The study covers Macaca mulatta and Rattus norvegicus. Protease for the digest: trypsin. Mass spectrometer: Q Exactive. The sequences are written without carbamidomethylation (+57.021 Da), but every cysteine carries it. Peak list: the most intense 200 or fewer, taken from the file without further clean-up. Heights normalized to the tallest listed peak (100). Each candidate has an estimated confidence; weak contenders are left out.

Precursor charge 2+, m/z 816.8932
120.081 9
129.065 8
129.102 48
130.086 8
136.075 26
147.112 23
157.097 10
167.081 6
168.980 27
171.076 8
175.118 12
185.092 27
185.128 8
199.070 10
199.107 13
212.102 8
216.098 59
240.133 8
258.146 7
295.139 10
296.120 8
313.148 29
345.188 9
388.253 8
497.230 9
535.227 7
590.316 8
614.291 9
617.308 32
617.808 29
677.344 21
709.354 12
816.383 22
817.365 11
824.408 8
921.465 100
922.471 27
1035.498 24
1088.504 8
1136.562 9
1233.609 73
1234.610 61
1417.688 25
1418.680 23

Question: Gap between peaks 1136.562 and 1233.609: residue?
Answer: Difference 97.047, in line with proline (P) (residue mass 97.053).

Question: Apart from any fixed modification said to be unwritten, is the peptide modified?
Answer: Modifications to report: none.

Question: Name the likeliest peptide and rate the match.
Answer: TNPSPTNPFSSDLQK (prob. 0.99)

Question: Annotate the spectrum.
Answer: 921.47: y8; 1233.61: y11; 1234.61: y11 M+1; 216.10: b2; 129.10: y1-18; 617.31: y11^2+; 313.15: b3; 617.81: y11^2+ M+1; 185.09: internal PS; 922.47: y8 M+1; 1417.69: y13; 1035.50: y9; 1418.68: y13 M+1; 147.11: y1; 677.34: y6; 199.11: internal PT; 709.35: y13^2+; 295.14: b3-18; 199.07: b2-17; 157.10: internal PS-28; 497.23: b5; 120.08: F immonium; 1136.56: y10; 212.10: internal NP; 130.09: y1-17; 388.25: y3; 590.32: y5; 296.12: b3-17; 824.41: y7; 258.15: y2-17; 167.08: internal PS-18

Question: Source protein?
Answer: Protein numb homolog (NUMB, A0A1D5Q621, Macaca mulatta), residues 691 to 705 (not unique: other genes encoding it, 1).

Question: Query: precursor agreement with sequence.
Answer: The m/z calculates to 816.8968, so the error is -4.4 ppm.

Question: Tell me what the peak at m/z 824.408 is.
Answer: The ion observed at m/z 824.408 is y7. It represents the last 7 residues (FSSDLQK), charge 1+.